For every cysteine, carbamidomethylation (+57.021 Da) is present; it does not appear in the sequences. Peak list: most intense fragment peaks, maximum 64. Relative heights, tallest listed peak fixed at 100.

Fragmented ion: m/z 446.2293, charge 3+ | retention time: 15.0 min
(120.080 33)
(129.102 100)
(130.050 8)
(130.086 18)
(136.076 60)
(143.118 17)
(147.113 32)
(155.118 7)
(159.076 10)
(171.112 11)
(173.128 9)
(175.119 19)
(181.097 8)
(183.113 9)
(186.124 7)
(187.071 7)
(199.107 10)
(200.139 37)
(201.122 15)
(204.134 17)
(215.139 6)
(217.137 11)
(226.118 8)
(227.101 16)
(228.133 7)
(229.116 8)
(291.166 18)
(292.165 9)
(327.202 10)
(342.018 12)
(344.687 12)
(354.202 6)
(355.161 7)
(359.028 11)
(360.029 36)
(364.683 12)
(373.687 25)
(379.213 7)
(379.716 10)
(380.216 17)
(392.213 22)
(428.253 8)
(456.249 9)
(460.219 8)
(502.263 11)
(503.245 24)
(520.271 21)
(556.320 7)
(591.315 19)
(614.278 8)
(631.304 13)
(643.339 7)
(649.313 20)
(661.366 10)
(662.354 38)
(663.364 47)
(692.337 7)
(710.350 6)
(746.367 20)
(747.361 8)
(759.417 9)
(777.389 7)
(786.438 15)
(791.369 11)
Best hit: YKGLEPEQTSGK
Match probability: 0.99
PTMs: none
Chemical formula: C58H93N15O21
Error: -0.7 ppm
Matched intensity: 46%
Backbone bonds with an ion: 8 of 11
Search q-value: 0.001
Precursor neutral mass: 1335.666 Da
Residues the ladder does not order: Y1-K2, G3-E5
Peaks accounted for:
  129.102 y1-H2O
  136.076 imm(Y)
  147.113 y1
  373.687 y7^2
  503.245 y5-NH3
  392.213 y4
  520.271 y5
  649.313 y6
  746.367 y7
  591.315 b5
  291.166 y3
  130.086 y1-NH3
  204.134 y2
  631.304 y6-H2O
  344.687 b6^2
  364.683 y7-H2O^2
  502.263 y5-H2O
  292.165 b2
  428.253 internal-KGLE
  355.161 internal-PEQ
  186.124 y2-H2O

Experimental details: Digestion enzyme: trypsin. For these measurements the instrument was Q Exactive HF and fragmentation was done by HCD.